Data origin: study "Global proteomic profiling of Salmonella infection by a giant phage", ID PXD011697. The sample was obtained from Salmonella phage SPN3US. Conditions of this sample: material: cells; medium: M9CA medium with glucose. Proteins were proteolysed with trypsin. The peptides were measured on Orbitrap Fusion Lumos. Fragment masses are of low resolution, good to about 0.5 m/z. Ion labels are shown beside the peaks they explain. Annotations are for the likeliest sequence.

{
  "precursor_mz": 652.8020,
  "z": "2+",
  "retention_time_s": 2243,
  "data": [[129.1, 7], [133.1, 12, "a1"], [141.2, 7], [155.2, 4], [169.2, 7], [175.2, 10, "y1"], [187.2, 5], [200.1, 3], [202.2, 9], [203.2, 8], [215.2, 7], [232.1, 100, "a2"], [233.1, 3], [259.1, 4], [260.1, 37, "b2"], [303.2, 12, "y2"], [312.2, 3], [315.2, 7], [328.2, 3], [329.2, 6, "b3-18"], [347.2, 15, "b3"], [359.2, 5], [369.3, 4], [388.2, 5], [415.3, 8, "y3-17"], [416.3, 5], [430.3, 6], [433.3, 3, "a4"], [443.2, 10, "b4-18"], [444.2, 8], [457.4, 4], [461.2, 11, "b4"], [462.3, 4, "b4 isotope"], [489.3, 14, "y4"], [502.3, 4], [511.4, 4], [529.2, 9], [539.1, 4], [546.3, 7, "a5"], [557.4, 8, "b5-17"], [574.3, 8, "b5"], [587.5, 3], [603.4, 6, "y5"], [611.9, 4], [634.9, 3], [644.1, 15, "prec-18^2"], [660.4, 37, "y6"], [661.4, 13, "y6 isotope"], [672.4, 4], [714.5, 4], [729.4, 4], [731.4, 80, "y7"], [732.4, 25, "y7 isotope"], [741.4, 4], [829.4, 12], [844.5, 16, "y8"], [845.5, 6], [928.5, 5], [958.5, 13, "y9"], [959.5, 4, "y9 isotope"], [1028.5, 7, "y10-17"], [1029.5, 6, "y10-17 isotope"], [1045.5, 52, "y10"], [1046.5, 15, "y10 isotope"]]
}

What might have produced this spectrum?
C[Carbamidomethyl]VSNIAGNGEQR
Match probability: 0.90
Could also be: none found

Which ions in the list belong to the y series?
y1, y2, y4, y5, y6, y7, y8, y9 and y10.

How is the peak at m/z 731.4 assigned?
At m/z 731.4: y7, corresponding to the last 7 residues (AGNGEQR), charge 1+.

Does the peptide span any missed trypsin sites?
It has none.